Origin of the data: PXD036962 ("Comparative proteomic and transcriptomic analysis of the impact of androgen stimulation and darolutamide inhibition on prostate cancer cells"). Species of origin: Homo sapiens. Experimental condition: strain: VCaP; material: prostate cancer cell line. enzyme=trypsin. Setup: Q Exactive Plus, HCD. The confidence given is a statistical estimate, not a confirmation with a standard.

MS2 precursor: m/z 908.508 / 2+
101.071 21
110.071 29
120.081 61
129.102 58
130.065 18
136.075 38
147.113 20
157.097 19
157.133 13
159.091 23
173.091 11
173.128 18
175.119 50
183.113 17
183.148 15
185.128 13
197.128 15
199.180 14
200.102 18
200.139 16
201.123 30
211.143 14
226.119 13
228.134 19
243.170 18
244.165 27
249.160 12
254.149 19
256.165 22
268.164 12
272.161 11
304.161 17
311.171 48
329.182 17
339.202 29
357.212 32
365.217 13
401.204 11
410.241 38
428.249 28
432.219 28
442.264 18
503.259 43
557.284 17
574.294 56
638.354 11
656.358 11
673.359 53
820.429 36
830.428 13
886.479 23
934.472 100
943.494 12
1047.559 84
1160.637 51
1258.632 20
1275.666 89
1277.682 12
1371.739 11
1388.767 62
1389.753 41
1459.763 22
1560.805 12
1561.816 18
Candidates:
- GVVTAIDLLNFVAAQER (very high, 99%)
Mods: none; Molecular formula: C81H134N22O25; Monoisotopic mass: 1814.9890 Da; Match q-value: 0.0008; Species: Homo sapiens; Observed mass: 1815.001 Da; Peptide ends: one end was not made by the enzyme; Order taken from the database: G1-V2
Peak identities: y1 at 175.119, y2 at 304.161, y3 at 432.219, y4 at 503.259, y5 at 574.294, y6 at 673.359, y7 at 820.429, y8 at 934.472, y9 at 1047.559, y10 at 1160.637, y11 at 1275.666, y12 at 1388.767, b2 at 157.097, b3 at 256.165, b4 at 357.212, b5 at 428.249, b7 at 656.358, y11-NH3 at 1258.632, y12-NH3 at 1371.739, b4-H2O at 339.202, b5-H2O at 410.241, b7-H2O at 638.354, a2 at 129.102, int. AI-CO at 157.133, int. TA at 173.091, int. VT-CO at 173.128, int. VT-H2O at 183.113, int. AI at 185.128, int. AQ at 200.102, int. LN-CO at 200.139, int. VT at 201.123, int. LN at 228.134, int. VTA-H2O at 254.149, int. VTA at 272.161, int. TAID at 401.204, Imm-Q at 101.071, Imm-F at 120.081